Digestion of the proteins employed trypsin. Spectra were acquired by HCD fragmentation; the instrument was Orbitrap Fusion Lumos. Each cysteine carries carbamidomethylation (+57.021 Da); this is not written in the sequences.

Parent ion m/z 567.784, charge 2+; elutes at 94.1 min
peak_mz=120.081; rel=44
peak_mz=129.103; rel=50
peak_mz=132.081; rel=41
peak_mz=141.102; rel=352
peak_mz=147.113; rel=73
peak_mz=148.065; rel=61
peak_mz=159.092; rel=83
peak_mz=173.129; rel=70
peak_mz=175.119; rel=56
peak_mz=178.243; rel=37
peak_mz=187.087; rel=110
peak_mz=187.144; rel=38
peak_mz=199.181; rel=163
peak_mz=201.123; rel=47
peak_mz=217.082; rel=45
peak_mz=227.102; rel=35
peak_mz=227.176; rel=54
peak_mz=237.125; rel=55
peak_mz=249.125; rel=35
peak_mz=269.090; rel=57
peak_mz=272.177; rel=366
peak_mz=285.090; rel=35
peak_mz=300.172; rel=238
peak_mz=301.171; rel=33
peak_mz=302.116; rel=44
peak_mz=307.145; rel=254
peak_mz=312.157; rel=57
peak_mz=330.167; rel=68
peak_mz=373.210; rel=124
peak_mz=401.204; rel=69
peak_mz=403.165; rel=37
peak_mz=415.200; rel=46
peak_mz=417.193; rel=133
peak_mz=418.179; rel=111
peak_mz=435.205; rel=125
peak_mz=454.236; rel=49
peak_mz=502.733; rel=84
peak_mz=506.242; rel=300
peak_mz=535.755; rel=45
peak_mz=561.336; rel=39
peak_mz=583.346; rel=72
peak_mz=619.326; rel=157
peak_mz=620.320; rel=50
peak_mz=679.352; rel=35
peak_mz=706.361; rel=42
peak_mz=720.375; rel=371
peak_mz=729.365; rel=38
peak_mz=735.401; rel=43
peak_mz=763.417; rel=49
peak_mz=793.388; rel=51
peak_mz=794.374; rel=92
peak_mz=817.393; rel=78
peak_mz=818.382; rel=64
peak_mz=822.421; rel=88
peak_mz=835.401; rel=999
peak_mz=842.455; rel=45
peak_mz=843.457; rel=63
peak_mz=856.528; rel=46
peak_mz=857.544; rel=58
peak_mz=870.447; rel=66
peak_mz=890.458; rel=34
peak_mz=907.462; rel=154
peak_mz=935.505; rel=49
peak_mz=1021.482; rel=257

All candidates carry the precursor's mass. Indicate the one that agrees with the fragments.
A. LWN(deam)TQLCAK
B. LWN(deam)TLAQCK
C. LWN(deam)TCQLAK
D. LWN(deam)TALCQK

B, which is LWN(deam)TLAQCK.

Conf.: 0.99
Peaks accounted for:
y1-H2O	129.10
y1	147.11
W immonium	159.09
int. N(deam)T	217.08
a2	272.18
b2	300.17
int. WN(deam)	302.12
y2	307.15
int. N(deam)TL-H2O	312.16
int. N(deam)TL	330.17
int. N(deam)TLA	401.20
int. WN(deam)T	403.17
b3	415.20
y3-H2O	417.19
y3-NH3	418.18
y3	435.21
y8-NH3++	502.73
y4	506.24
y5	619.33
y6	720.38
y7-H2O	817.39
y7-NH3	818.38
y7	835.40
y8	1021.48